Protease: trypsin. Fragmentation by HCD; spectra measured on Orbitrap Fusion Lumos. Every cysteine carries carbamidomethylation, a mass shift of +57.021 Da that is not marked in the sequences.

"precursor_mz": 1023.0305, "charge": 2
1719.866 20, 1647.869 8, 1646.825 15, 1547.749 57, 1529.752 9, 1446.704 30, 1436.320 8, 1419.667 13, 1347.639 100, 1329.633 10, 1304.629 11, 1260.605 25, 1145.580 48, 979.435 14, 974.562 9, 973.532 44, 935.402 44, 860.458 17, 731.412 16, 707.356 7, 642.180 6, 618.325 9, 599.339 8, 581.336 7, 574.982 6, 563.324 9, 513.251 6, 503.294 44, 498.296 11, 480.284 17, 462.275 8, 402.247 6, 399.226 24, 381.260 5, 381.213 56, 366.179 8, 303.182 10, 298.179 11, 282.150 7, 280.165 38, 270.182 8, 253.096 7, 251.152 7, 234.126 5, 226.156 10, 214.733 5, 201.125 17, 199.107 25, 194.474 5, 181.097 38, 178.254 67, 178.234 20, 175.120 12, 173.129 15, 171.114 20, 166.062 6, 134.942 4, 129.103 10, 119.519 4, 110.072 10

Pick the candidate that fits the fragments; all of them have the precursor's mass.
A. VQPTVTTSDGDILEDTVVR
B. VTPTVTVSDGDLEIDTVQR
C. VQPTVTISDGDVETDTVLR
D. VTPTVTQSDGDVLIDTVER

B
Totals of matched b and y ions: 1 for A, 19 for B, 1 for C and 9 for D.

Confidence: 99%
Marked peaks: 171.114 TP-CO internal, 173.129 a2, 175.120 y1, 181.097 TP-H2O internal, 199.107 TP internal, 201.125 b2, 270.182 a3, 280.165 b3-H2O, 298.179 b3, 303.182 y2, 381.213 b4-H2O, 399.226 b4, 402.247 y3, 480.284 b5-H2O, 498.296 b5, 503.294 y4, 581.336 b6-H2O, 599.339 b6, 618.325 y5, 731.412 y6, 860.458 y7, 973.532 y8, 1145.580 y10, 1260.605 y11, 1329.633 y12-H2O, 1347.639 y12, 1446.704 y13, 1529.752 y14-H2O, 1547.749 y14, 1646.825 y15